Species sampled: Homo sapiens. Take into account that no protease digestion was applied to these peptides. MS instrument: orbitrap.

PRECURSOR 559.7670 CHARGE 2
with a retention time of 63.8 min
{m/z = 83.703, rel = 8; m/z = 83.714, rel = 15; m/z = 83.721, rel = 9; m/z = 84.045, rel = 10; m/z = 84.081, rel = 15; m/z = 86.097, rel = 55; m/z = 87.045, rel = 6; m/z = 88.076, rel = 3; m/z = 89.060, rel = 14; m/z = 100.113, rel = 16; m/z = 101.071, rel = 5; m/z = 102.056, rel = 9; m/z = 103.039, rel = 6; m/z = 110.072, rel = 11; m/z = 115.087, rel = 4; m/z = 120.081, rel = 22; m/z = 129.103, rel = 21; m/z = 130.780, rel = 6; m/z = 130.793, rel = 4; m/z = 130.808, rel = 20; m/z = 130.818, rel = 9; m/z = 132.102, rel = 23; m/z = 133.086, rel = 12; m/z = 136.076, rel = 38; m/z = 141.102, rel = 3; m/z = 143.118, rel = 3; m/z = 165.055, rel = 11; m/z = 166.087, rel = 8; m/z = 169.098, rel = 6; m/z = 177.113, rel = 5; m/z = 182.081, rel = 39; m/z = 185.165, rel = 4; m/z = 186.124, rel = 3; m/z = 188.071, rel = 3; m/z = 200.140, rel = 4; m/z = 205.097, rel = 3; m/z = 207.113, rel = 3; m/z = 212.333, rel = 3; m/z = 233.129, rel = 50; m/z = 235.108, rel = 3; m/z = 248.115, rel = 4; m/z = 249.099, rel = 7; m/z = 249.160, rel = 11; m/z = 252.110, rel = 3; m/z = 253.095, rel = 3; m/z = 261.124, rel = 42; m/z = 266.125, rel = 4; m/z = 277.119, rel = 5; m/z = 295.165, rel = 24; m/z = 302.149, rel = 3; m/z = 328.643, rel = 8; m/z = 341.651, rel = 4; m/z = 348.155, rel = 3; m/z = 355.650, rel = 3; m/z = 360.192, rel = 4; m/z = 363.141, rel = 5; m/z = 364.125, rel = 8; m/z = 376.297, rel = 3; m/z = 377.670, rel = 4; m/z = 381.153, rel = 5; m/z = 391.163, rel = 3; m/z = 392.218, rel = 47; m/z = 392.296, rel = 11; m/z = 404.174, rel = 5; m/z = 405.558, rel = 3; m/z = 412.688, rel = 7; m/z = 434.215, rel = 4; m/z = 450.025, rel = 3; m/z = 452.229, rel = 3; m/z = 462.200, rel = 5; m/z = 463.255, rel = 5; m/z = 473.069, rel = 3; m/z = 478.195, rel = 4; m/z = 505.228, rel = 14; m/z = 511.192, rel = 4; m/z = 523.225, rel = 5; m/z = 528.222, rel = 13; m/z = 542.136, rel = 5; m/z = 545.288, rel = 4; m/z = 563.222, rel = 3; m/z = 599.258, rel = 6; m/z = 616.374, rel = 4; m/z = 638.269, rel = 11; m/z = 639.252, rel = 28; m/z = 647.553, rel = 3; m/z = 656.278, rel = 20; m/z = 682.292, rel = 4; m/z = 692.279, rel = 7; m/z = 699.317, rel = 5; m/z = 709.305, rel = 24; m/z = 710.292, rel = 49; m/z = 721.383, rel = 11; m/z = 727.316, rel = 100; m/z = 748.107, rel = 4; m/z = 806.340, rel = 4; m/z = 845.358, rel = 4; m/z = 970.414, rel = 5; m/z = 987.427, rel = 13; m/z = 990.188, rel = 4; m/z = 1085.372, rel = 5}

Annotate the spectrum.
727.32 b6; 86.10 imm. L/I; 233.13 internal PY-CO; 710.29 b6-NH3; 392.22 y3; 261.12 internal PY; 136.08 imm. Y; 639.25 b5-NH3; 295.17 y2; 709.31 b6-H2O; 132.10 y1; 120.08 imm. F; 656.28 b5; 528.22 b4; 987.43 b8; 110.07 imm. H; 638.27 b5-H2O; 84.05 imm. Q-NH3; 328.64 b5^2; 364.13 b3-NH3; 249.10 b2-NH3; 412.69 b7^2; 169.10 internal AP; 381.15 b3; 463.26 y4; 699.32 a6; 404.17 b7-NH3^2; 970.41 b8-NH3; 363.14 b3-H2O; 462.20 internal DFQA; 101.07 a1; 266.13 b2; 511.19 b4-NH3; 248.12 b2-H2O; 141.10 internal AP-CO; 355.65 b6-NH3^2; 391.16 internal DFQ; 253.10 internal HD

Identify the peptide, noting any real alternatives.
1) QHDFQAPYL, 99%